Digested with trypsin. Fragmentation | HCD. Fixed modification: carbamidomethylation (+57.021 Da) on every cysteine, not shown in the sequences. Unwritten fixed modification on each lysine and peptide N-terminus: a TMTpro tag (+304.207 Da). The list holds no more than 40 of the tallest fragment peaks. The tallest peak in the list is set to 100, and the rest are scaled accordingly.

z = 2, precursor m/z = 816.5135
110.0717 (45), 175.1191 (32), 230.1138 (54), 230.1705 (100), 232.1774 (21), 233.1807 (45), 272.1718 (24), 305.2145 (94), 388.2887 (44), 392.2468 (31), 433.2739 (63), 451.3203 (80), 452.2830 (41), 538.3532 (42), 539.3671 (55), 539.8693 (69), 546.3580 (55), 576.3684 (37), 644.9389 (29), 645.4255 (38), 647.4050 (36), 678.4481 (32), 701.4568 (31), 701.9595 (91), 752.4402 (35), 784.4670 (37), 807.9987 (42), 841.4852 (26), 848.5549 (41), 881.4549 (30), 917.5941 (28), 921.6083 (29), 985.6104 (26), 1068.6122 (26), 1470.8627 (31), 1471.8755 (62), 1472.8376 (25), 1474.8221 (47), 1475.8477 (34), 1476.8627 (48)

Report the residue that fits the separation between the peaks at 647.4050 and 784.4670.
A gap of 137.0620 fits histidine (H), residue mass 137.0589.

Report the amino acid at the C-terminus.
The residue is lysine (K).

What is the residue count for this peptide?
Number of residues: 10.

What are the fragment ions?
451.32,y1 +K
678.45,y3 +NI
848.55,y5 +GI
985.61,y6 +H
576.37,b3 +GLT
647.41,b4 +A
784.47,b5 +H
841.49,b6 +G
1068.61,b8 +IN
808.00,precursor-NH3²⁺
110.07,H immonium
305.21,cleaved tag

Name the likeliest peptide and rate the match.
GLTAHGINIK (90%)

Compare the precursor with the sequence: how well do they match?
Referenced to the computed m/z of 816.5081, the error is +6.7 ppm.

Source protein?
Probable cysteine--tRNA ligase, mitochondrial (CARS2, Q9HA77, Homo sapiens), residues 532 to 541.

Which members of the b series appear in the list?
b3, b4, b5, b6 and b8.

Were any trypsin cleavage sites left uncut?
There are none.